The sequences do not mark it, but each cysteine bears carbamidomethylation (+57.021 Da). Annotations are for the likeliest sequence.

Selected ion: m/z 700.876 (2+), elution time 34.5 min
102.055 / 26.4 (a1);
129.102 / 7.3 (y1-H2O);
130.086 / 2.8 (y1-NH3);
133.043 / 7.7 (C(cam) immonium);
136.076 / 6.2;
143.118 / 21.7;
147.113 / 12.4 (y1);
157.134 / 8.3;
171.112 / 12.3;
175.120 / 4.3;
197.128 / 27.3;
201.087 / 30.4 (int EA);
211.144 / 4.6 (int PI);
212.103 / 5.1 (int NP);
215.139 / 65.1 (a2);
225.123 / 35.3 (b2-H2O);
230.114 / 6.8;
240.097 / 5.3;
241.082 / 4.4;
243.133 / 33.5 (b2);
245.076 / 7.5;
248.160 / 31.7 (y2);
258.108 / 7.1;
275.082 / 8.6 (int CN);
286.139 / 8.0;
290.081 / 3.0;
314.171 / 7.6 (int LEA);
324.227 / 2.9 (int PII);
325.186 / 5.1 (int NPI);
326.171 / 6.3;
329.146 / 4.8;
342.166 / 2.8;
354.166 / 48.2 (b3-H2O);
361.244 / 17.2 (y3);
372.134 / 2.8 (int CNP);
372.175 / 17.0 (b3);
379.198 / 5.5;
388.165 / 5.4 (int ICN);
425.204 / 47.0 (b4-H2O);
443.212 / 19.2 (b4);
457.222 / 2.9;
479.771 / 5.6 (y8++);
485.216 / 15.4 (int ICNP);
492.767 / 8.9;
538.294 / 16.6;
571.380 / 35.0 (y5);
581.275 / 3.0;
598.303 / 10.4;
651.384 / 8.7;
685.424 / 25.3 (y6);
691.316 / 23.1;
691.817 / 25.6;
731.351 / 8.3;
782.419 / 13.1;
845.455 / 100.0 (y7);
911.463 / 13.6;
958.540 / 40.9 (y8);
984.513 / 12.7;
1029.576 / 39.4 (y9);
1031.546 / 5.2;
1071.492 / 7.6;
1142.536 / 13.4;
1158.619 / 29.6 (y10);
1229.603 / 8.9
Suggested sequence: ELEAICNPIITK
Probability correct: 99%
Modifications: only the fixed ones; Matched intensity: 69%; Bonds covered: 9 of 11; Precursor neutral mass: 1399.737 Da; Stretches of unproven order: E1-L2, P8-I9

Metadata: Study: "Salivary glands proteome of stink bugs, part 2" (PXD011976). Sample species: Nezara viridula. Digestion of the proteins employed trypsin. Source instrument: Q Exactive Plus.